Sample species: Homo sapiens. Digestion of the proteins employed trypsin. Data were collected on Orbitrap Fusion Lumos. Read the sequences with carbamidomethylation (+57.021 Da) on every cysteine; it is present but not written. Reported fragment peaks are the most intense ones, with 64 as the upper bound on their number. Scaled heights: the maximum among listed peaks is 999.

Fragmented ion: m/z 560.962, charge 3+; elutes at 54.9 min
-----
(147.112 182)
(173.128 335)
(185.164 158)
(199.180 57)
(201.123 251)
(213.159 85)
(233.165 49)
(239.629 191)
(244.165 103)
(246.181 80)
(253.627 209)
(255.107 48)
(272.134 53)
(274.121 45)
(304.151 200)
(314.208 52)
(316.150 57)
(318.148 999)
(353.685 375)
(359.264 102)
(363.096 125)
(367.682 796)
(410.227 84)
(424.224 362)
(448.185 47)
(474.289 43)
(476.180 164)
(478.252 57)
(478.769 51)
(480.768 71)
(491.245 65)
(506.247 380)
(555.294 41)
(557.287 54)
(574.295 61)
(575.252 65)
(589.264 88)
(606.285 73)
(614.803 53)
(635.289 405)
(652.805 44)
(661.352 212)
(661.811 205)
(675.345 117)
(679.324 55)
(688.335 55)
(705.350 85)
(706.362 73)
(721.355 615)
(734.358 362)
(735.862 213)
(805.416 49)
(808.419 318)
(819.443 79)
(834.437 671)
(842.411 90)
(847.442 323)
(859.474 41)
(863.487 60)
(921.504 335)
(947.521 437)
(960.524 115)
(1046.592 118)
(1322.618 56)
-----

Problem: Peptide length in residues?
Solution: Peptide length = 14 residues.

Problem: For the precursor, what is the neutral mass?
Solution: The calculation (m/z − 1.00728) × 3 returns 1679.864 Da.

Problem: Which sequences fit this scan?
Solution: DRPHEVLLCSDLVK
Assignment confidence: 0.99

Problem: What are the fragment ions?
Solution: 147.112 = y1; 185.164 = internal-VL-CO; 213.159 = internal-VL; 246.181 = y2; 253.627 = b4++; 255.107 = b2-NH3; 272.134 = b2; 274.121 = internal-LC; 316.150 = internal-SDL; 318.148 = b5++; 359.264 = y3; 363.096 = internal-CSD; 367.682 = b6++; 424.224 = b7++; 474.289 = y4; 476.180 = internal-LCSD; 478.252 = a4; 480.768 = b8++; 506.247 = b4; 635.289 = b5; 652.805 = b11-H2O++; 661.811 = b11++; 706.362 = a6; 721.355 = y6; 734.358 = b6; 819.443 = a7; 834.437 = y7; 847.442 = b7; 947.521 = y8; 960.524 = b8; 1046.592 = y9; 1322.618 = b11
Looks chimeric with: TVIFVATGEGK [z=2] - 201.123 = b2; 314.208 = b3; 491.245 = y5; 661.352 = y7; 808.419 = y8; 921.504 = y9